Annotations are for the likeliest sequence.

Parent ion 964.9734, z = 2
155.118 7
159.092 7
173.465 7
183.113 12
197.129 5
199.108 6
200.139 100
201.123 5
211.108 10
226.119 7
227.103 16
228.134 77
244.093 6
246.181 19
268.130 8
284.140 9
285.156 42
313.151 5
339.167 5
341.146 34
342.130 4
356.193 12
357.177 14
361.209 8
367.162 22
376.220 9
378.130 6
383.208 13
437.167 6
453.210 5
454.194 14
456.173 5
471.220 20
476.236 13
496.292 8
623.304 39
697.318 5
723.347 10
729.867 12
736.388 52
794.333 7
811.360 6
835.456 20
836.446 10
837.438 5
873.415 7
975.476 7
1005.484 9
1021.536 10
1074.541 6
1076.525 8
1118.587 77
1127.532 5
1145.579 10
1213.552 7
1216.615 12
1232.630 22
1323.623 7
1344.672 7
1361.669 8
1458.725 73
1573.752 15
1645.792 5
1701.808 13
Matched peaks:
y2 246.181
y3 361.209
y4 476.236
y5 623.304
y6 736.388
y7 835.456
y8 1021.536
y9 1118.587
y10 1232.630
y11 1361.669
y12 1458.725
y12^2+ 729.867
y13 1573.752
y15 1701.808
b2 228.134
b3 285.156
b4 356.193
b5 471.220
b7 697.318
b8 811.360
b2-17 211.108
b3-17 268.130
b4-17 339.167
b5-18 453.210
b5-17 454.194
b8-17 794.333
a2 200.139
PE-28 internal 199.108
PE internal 227.103
EN internal 244.093
PW internal 284.140
PEN internal 341.146
DPE internal 342.130
LGAD internal 357.177
FDD internal 378.130
PWV internal 383.208
DPEN internal 456.173
PWVI internal 496.292
PENPWV internal 723.347
imm(W) 159.092
Peptide: NLGADPENPWVIFDDVK
Confidence: 0.99
Formula: C88H129N21O28 | Theoretical neutral mass: 1927.9316 Da | Backbone bonds with an ion: 14 of 16 | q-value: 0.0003 | Precursor neutral mass: 1927.932 Da

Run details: Sample details: organism: mouse gut microbiome with Escherichia coli spike-in; material: feces peptides spiked with E. coli peptides; treatment: 13C-labeled E. coli peptide spike-in; dose: 2 atom% 13C. Proteins were proteolysed with trypsin. How were the spectra acquired? On Orbitrap Fusion, using HCD.